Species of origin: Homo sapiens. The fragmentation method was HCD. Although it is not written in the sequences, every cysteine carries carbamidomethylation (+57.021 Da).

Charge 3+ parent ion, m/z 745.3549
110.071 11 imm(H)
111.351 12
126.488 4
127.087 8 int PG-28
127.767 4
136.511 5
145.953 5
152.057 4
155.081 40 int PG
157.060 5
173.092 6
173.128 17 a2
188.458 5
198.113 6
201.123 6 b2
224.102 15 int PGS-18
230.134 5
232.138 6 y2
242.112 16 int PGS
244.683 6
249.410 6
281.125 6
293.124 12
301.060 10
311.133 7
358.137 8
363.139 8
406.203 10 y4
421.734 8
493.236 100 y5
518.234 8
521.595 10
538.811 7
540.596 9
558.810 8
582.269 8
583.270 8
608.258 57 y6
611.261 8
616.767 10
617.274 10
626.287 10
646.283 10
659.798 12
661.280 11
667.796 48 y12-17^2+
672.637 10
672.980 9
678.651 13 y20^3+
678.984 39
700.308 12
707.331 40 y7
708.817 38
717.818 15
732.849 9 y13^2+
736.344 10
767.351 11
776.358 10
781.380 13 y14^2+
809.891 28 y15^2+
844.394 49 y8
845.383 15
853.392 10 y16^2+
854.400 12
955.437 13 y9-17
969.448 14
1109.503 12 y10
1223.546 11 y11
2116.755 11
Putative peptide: TVPGSSSGPLQNHQHVDSSSGR (prob. 0.99)
Molecular formula: C90H144N32O35
Error: -1.9 ppm
Share of listed intensity explained: 53%
Bonds covered: 13 of 21
Protein match: AMMECR1-like protein (AMMECR1L, Q6DCA0)
Location: 40-61
Organism: Homo sapiens
Precursor neutral mass: 2233.043 Da